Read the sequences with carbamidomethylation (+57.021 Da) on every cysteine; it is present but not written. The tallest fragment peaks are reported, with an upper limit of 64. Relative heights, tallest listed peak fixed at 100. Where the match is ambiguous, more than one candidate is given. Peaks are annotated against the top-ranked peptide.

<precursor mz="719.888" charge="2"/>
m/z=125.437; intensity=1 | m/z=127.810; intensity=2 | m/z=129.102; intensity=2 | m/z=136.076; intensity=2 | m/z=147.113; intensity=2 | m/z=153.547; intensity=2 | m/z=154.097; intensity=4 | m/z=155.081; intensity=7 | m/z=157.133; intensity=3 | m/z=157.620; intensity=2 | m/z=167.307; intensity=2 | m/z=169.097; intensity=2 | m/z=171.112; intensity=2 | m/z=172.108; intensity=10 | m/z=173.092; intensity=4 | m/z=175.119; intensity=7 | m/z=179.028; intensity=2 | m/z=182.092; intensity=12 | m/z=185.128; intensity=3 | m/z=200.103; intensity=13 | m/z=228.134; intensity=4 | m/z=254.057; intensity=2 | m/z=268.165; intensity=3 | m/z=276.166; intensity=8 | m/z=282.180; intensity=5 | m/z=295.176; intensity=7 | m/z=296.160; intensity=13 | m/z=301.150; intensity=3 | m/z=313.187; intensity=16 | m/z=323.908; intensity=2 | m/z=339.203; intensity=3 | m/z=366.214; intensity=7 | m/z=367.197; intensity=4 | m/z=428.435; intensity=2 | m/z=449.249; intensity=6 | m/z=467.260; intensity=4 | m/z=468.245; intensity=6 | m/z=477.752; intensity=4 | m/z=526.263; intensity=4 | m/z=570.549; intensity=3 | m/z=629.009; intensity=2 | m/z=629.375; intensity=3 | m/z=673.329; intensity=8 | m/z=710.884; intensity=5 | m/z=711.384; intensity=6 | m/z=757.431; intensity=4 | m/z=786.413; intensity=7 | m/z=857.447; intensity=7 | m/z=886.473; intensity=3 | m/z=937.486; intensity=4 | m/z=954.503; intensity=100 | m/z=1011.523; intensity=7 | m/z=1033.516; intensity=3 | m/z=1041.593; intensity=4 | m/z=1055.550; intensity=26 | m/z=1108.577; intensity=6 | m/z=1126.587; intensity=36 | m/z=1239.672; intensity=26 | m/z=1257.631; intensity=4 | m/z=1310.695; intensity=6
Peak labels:
y1 +R	175.12
y2 +T	276.17
y4 +SY	526.26
y5 +F	673.33
y6 +L	786.41
y7 +A	857.45
y8 +P	954.50
y8++	477.75
y9 +T	1055.55
y10 +A	1126.59
y11 +L	1239.67
b2 +QA	200.10
b3 +L	313.19
y10-H2O	1108.58
b2-H2O	182.09
b3-H2O	295.18
b3-NH3	296.16
b4-H2O	366.21
b4-NH3	367.20
b5-H2O	467.26
b5-NH3	468.25
a2	172.11
precursor-H2O++	710.88
internal-AT-H2O	155.08
internal-AL-CO	157.13
internal-PA	169.10
internal-AT	173.09
internal-AL	185.13
internal-PAL	282.18
Y immonium	136.08
precursor-H2O++ isotope	711.38
Peptide: QALATPALFSYTR 99%
PTMs: none
Chemical formula: C66H103N17O19
Calculated mass: 1437.7616 Da
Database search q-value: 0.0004
Protein match: YD repeat protein (Fjoh_0606, A5FMC0)
Peptide ends: one end was not made by the enzyme
Residues the ladder does not order: Q1-A2, S10-Y11

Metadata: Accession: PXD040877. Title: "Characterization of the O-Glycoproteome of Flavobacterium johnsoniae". The sample material stems from Flavobacterium johnsoniae UW101. Sample details: strain: UW101; extract: SDS-PAGE gel bands, trypsin digest. Proteolysis was carried out with trypsin. Which instrument? Orbitrap Fusion Lumos.